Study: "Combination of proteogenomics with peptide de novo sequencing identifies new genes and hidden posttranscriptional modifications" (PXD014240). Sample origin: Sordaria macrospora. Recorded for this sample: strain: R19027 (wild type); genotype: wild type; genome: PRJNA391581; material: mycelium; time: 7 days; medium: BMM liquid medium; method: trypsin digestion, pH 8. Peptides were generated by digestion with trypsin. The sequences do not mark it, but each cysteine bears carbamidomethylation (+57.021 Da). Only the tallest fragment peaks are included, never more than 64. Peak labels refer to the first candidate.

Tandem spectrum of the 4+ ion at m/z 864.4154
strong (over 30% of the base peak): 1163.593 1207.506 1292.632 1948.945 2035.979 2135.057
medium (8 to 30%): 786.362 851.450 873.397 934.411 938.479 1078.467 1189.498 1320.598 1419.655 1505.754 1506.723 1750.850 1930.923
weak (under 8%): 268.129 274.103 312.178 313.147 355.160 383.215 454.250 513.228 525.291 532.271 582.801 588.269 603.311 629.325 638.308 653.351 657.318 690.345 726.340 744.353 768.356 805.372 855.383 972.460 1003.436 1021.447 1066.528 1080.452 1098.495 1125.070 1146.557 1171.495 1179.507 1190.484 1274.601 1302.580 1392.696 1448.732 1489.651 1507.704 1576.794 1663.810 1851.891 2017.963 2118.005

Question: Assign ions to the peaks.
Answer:
274.10	internal ASD
312.18	y2
355.16	internal EPQ
383.22	y3
454.25	y4
525.29	y5
532.27	b5
603.31	b6
638.31	y12-NH3++
653.35	y6
690.35	b7
805.37	b8
851.45	y8
934.41	b9
938.48	y9
1003.44	b10-H2O
1021.45	b10
1066.53	y10
1078.47	b11
1146.56	y11-NH3
1163.59	y11
1179.51	a12
1189.50	b12-H2O
1190.48	b12-NH3
1207.51	b12
1274.60	y12-H2O
1292.63	y12
1302.58	b27++
1320.60	b13
1419.66	b14
1448.73	y14
1489.65	b15-NH3
1505.75	y15
1576.79	y16
1663.81	y17
1750.85	y18
1851.89	y19
1930.92	y20-H2O
1948.95	y20
2017.96	y21-H2O
2035.98	y21
2118.01	y22-NH3
2135.06	y22

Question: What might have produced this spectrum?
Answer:
1. KQSSTASDESGEIVSPTSSAGGVEPQSPTQAAAHR, firm, 99%